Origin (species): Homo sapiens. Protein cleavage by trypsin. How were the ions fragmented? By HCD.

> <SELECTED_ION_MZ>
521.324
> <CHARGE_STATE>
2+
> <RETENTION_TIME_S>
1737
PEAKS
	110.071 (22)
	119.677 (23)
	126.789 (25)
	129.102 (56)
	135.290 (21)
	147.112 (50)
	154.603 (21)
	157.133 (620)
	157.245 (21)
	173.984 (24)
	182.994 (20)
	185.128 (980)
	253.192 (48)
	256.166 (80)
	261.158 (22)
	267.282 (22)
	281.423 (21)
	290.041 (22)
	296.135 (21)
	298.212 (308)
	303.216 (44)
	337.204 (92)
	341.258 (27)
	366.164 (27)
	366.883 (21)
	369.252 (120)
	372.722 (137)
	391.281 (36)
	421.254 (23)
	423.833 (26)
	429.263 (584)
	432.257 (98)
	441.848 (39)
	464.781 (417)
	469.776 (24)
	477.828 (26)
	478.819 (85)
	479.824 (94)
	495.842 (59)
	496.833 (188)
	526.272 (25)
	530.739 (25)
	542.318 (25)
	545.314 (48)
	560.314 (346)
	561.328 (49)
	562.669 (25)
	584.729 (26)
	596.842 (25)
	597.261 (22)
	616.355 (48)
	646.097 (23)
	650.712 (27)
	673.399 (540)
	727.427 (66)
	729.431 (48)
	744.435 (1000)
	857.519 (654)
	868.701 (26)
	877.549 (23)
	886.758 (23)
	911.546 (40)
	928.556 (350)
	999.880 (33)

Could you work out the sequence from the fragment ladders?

The uncharged mass of the precursor at m/z 521.324 (2+) is 1040.633 Da.

y series read C-terminus first; origin at water plus a proton (19.018):
y1 147.112: +128.094 = K
y2 303.216: +156.104 = R
y3 432.257: +129.041 = E
y4 560.314: +128.057 = Q
y5 673.399: +113.085 = L/I
y6 744.435: +71.036 = A
y7 857.519: +113.084 = L/I
y8 928.556: +71.037 = A
Remainder from the last y ion to MH+: 113.08 = L/I

Here is the b series, read from the N-terminus and starting from a proton (1.007):
b2 185.128: +184.121 = possibly A + L/I (order not shown)
b3 298.212: +113.084 = L/I
b4 369.252: +71.040 = A

LALALQERK is the matched peptide, and its calculated mass is 1040.634 Da. The ladders do not distinguish L from I.

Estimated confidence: 0.99
Assigned peaks: 147.11 = y1; 303.22 = y2; 432.26 = y3; 560.31 = y4; 673.40 = y5; 337.20 = y5^2+; 744.44 = y6; 372.72 = y6^2+; 857.52 = y7; 429.26 = y7^2+; 928.56 = y8; 464.78 = y8^2+; 185.13 = b2; 298.21 = b3; 369.25 = b4; 129.10 = y1-18; 157.13 = a2; 256.17 = int ALA